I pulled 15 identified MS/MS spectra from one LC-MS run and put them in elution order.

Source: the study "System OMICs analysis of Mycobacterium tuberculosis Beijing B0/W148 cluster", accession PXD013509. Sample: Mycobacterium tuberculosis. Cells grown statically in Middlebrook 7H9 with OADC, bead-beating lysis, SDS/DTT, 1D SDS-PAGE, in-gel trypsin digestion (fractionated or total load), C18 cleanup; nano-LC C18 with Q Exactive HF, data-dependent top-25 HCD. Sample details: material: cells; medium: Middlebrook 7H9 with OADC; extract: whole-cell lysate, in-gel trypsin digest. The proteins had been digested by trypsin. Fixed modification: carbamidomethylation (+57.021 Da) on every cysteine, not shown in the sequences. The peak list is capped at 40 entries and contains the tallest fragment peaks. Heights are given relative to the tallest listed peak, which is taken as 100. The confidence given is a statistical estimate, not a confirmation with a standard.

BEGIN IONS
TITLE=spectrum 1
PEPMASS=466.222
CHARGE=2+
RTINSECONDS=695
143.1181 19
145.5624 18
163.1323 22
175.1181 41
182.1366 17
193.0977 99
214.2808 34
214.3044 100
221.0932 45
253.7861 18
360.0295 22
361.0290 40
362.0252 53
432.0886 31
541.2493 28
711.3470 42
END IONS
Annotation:
ion	m/z
y1	175.12
y4	541.25
y6	711.35
b2	221.09
a2	193.10
Assignment: GYAVNHDR, probability 90%
Residues the ladder does not order: G1-Y2, A3-V4, N5-D7

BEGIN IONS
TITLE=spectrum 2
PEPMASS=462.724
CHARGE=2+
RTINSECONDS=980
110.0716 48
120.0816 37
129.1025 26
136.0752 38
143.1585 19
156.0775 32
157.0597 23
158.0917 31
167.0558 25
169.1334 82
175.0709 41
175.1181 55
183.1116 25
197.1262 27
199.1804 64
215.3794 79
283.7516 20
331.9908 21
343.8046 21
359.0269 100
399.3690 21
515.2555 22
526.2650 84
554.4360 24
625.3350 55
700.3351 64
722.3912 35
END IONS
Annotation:
ion	m/z
y1	175.12
y4	526.27
y5	625.34
y6	722.39
y1-NH3	158.09
a2	175.07
immonium Y	136.08
Assignment: SDPVSYTR, probability 99%
From protein: Enoyl-CoA hydratase EchA3 (echA3, A0A2I7W4I2); Residues the ladder does not order: S1-D2, S5-T7

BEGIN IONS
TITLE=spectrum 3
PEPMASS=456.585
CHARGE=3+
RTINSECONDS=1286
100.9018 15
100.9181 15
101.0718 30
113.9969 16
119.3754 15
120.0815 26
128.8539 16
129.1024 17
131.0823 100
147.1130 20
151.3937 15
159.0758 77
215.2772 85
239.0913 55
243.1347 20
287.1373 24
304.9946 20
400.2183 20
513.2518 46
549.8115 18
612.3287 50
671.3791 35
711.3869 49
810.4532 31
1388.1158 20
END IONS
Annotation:
ion	m/z
y5	513.25
y7	711.39
y8	810.45
b2	159.08
a2	131.08
int. SAQL	400.22
immonium Q	101.07
Assignment: SASAQLVVVGSHGR, probability 90%
From protein: Universal stress protein Rv2005c (Rv2005c, P9WLN1); Residues the ladder does not order: S1-A2, S3-L6, G10-R14

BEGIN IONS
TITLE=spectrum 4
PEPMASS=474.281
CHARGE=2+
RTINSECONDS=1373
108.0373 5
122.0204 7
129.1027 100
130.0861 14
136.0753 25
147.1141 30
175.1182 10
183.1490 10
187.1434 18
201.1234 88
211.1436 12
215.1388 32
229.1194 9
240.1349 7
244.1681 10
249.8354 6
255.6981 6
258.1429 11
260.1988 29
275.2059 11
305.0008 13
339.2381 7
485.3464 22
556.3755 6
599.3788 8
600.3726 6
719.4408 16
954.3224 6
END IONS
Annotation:
ion	m/z
y1	147.11
y2	275.21
y4	485.35
y5	556.38
y6	719.44
b2	229.12
y1-H2O	129.10
y1-NH3	130.09
a2	201.12
int. PL-CO	183.15
int. PL	211.14
int. PLK	339.24
immonium Y	136.08
Assignment: DIYAPLKK, probability 99%
From protein: Pyruvate dehydrogenase E1 component (aceE, P9WIS9); Residues the ladder does not order: D1-I2, P5-L6

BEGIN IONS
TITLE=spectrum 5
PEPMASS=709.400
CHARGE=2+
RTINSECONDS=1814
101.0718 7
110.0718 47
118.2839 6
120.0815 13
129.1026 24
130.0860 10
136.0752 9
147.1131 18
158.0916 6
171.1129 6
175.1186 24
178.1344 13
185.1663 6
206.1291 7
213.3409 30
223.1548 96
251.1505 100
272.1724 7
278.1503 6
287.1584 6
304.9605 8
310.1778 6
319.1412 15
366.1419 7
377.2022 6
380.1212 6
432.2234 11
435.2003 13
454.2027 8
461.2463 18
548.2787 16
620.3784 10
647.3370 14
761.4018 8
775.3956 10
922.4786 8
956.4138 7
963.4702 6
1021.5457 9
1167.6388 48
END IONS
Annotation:
ion	m/z
y1	147.11
y5	620.38
y10	1167.64
b2	251.15
y1-H2O	129.10
y1-NH3	130.09
a2	223.15
int. PEHA	435.20
int. PEHAI	548.28
immonium Q	101.07
immonium H	110.07
immonium F	120.08
Assignment: HLPEHAIVQFVK, probability 90%
From protein: Hypoxic response protein 1 (hrp1, P9WJA3); Residues the ladder does not order: H1-L2, P3-I7, V8-V11

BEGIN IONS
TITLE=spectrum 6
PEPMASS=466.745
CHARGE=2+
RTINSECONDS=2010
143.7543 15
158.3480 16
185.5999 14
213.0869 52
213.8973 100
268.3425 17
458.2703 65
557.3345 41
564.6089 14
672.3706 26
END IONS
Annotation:
ion	m/z
y4	458.27
y5	557.33
y6	672.37
Assignment: YPDVPVSR, probability 90%
From protein: Universal stress protein Rv2005c (Rv2005c, P9WLN1); Residues the ladder does not order: Y1-P2, P5-R8

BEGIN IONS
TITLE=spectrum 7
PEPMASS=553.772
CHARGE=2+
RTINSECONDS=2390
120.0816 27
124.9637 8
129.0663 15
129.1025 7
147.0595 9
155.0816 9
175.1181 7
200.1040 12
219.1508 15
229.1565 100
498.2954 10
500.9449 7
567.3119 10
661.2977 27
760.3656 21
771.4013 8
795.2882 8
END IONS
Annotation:
ion	m/z
y1	175.12
y5	661.30
y6	760.37
b2	129.07
b3	200.10
immonium F	120.08
Assignment: AGAFVNWEGR, probability 99%
From protein: NADH-quinone oxidoreductase subunit G (nuoG, P9WIV9); Residues the ladder does not order: A1-G2, N6-G9

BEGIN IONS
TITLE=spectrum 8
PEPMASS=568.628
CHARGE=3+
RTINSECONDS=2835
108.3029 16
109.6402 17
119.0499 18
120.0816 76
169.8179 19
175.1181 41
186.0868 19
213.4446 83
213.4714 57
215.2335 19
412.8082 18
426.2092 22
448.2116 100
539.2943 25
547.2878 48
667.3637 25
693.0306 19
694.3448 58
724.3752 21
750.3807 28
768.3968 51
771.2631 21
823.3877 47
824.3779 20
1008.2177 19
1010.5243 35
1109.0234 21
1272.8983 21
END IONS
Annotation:
ion	m/z
y1	175.12
y4	448.21
y5	547.29
y6	694.34
y7	823.39
b4	426.21
b5	539.29
b6	667.36
b7	768.40
b9	1010.52
b7-H2O	750.38
immonium F	120.08
Assignment: RPGDLQTLEFVASDR, probability 99%
From protein: Mycocerosate synthase (mas, A0ABD4Q2W2); Residues the ladder does not order: R1-D4, A12-D14

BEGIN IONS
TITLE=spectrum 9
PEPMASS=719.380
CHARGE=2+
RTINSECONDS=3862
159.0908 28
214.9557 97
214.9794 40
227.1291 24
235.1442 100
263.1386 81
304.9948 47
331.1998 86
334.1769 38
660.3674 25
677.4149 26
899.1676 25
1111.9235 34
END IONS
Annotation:
ion	m/z
y3	331.20
b2	263.14
b3	334.18
a2	235.14
immonium W	159.09
Assignment: YVAAWNAAFLPSK, probability 90%
Residues the ladder does not order: Y1-V2, A4-L10, P11-K13

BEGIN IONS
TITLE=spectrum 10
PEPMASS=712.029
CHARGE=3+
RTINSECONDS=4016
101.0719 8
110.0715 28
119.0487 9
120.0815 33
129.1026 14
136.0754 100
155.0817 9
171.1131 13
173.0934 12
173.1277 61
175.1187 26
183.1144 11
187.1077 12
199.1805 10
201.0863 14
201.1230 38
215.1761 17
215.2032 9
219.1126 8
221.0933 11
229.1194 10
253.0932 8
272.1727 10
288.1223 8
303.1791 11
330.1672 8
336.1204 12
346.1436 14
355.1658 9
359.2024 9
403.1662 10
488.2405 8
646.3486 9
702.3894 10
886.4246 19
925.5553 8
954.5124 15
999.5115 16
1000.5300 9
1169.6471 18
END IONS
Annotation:
ion	m/z
y1	175.12
y2	272.17
y3	359.20
y4	488.24
y7	886.42
y8	999.51
b2	201.09
b3-H2O	346.14
b4-H2O	403.17
a2	173.09
int. GL	171.11
int. FA	219.11
int. YG	221.09
immonium H	110.07
immonium F	120.08
immonium Y	136.08
Assignment: EAYGLFAVNGILFNHESPR, probability 90%
Residues the ladder does not order: E1-A2, Y3-I11, F13-H15

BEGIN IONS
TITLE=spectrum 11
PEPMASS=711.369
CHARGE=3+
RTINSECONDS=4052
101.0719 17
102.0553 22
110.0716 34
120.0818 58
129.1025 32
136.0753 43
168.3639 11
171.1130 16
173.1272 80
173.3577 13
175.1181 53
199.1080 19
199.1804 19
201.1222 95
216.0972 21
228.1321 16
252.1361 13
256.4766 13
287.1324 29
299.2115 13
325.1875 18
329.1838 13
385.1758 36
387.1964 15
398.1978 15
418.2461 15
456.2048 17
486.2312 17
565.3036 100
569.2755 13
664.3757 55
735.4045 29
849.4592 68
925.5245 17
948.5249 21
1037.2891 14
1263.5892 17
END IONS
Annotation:
ion	m/z
y1	175.12
y4	418.25
y5	565.30
y6	664.38
y7	735.40
y8	849.46
y9	948.52
b2	201.12
a2	173.13
int. AV	171.11
int. PT	199.11
int. SQ	216.10
int. SQA	287.13
immonium Q	101.07
immonium E	102.06
immonium F	120.08
Assignment: SILSQAAPTADEVNAVFSGVR, probability 90%
From protein: MCE-family protein MCE1F (mce1F, A0A655IHJ4); Residues the ladder does not order: S1-I2, L3-E12, S18-V20

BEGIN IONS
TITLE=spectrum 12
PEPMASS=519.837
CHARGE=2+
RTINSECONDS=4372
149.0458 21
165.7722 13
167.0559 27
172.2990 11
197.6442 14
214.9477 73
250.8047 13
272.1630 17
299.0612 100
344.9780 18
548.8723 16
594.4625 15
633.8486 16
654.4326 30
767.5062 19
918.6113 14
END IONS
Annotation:
ion	m/z
y6	654.43
b3	272.16
b8	767.51
Assignment: TGLLGLVLPR, probability 90%
Residues the ladder does not order: T1-L3, G5-L8, P9-R10

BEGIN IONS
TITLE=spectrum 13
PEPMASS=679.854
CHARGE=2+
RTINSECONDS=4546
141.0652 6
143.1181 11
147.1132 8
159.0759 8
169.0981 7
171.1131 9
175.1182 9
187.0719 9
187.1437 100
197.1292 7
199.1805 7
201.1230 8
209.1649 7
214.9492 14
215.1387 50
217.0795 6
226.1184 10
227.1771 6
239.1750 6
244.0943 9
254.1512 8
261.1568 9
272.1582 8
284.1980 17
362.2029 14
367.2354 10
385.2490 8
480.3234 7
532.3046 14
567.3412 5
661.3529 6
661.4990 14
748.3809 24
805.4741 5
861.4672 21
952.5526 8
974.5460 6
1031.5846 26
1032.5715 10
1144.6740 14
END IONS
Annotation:
ion	m/z
y1	147.11
y8	952.55
b2	187.07
b3	244.09
a2	159.08
Assignment: GEGYFFGIELVK, probability 90%
From protein: Probable aminotransferase Rv3329 (Rv3329, O53379); Residues the ladder does not order: G1-E2, F5-V11
Likely co-fragmented peptide: TLLGLLSEGLTNK (2+), giving b2 215.14, y2 261.16, y3 362.20, y6 661.35, y7 748.38, y8 861.47

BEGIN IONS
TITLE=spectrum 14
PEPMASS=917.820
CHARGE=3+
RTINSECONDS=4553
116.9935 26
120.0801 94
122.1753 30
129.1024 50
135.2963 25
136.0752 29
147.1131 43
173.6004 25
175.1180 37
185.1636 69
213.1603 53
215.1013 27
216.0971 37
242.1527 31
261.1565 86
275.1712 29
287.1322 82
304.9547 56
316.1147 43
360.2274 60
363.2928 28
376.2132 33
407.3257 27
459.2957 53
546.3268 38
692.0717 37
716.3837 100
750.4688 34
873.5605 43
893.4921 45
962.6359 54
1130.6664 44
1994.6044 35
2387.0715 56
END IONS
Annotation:
ion	m/z
y1	147.11
y3	275.17
y4	376.21
y6	546.33
y9	893.49
b2	216.10
b3	287.13
y1-H2O	129.10
int. DEA	316.11
int. VLF	360.23
immonium F	120.08
immonium Y	136.08
Assignment: TNAIIDSALDGVLFLDEAYALVATGAK, probability 90%
From protein: ESX-3 secretion system protein EccA3 (eccA3, P9WPI3); Residues the ladder does not order: T1-N2, I4-A18, Y19-L21, V22-A23, G25-A26

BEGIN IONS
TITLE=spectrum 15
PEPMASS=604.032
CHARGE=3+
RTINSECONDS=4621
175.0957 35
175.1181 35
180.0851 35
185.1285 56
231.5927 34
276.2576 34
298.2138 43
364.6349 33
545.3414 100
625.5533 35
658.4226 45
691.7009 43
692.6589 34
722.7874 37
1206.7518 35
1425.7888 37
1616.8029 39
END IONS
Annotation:
ion	m/z
y1	175.12
y5	545.34
y6	658.42
b2	185.13
b3	298.21
Assignment: IAIIGGGSIGEALLSGLLR, probability 90%
From protein: Pyrroline-5-carboxylate reductase (proC, P9WHU7); Residues the ladder does not order: I1-A2, I4-L13, S15-L18